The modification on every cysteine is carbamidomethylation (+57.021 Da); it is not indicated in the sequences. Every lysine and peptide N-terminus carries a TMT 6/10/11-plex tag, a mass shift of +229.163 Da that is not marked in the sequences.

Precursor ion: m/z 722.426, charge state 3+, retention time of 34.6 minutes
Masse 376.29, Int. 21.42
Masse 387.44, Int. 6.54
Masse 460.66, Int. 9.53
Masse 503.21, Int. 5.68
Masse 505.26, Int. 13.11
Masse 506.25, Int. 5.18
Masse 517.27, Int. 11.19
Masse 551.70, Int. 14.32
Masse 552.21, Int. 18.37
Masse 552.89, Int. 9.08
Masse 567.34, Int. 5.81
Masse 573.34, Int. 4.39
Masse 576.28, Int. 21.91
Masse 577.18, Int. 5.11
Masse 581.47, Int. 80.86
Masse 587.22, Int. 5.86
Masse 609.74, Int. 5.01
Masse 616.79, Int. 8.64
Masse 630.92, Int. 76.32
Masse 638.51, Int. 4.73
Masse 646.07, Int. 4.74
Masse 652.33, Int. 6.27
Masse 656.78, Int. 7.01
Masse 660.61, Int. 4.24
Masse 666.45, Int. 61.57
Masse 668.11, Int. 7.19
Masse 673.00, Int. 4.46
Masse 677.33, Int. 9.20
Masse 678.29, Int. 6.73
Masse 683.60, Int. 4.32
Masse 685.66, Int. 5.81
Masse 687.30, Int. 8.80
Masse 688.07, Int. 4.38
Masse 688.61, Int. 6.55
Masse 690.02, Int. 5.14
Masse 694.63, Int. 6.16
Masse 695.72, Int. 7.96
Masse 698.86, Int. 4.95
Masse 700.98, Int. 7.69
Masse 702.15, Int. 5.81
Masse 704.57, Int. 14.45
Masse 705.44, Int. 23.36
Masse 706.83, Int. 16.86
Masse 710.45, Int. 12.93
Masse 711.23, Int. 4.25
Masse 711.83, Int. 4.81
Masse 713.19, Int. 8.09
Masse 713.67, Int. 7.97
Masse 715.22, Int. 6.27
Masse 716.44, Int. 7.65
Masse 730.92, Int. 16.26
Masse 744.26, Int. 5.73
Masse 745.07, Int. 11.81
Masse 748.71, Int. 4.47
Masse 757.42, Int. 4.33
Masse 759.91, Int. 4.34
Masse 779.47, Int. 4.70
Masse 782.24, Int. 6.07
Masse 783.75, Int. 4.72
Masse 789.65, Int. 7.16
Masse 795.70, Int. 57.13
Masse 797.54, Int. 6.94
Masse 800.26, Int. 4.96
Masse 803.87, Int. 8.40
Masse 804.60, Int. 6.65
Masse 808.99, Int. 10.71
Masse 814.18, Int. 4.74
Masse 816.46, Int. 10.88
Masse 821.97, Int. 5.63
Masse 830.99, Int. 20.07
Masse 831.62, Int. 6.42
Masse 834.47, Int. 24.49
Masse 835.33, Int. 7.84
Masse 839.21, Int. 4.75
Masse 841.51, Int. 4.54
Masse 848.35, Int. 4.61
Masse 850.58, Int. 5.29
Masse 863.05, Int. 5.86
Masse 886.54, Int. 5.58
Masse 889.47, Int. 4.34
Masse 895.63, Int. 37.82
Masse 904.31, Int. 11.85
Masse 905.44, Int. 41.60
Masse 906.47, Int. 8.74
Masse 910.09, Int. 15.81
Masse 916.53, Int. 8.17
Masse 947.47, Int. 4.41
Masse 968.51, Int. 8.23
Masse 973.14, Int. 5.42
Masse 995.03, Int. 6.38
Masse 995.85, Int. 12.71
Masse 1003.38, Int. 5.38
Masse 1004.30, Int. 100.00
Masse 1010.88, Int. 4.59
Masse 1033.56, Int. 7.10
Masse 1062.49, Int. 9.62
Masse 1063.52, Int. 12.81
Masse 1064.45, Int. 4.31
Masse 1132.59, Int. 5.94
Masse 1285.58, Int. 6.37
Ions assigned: y1 (376.29) | y2 (505.26) | y3 (576.28) | y4 (705.44) | y5 (834.47) | y6 (905.44) | y8 (1132.59) | b4++ (460.66) | b5 (1033.56) | b5++ (517.27) | b6++ (581.47) | b7++ (630.92) | b8++ (666.45) | b9++ (730.92) | b10++ (795.70) | b11++ (830.99) | b12++ (895.63) | y4-H2O (687.30) | y5-H2O (816.46) | y2 M+1 (506.25) | y3 M+1 (577.18) | y5 M+1 (835.33) | y6 M+1 (906.47)
Ranked matches:
#1 GKEFIQVAEEAEK, probability 99%
Modifications: only the fixed ones
Calculated monoisotopic mass: 2164.2348 Da
Intensity explained: 47%
Bonds covered: 9 of 12
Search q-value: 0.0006
Protein match: Phosphoserine aminotransferase (serC, Q8XEA7)
Protein positions: 43-55
Precursor neutral mass: 2164.256 Da
Order taken from the database: G1-F4

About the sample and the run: This sample is of Escherichia coli origin. Recorded for this sample: strain: DH5-alpha; material: cell lysate digest; medium: LB broth. The digest was prepared with trypsin. Peptides were fragmented with CID and the spectra were recorded on Orbitrap Fusion. Fragment tolerance: 0.5 m/z.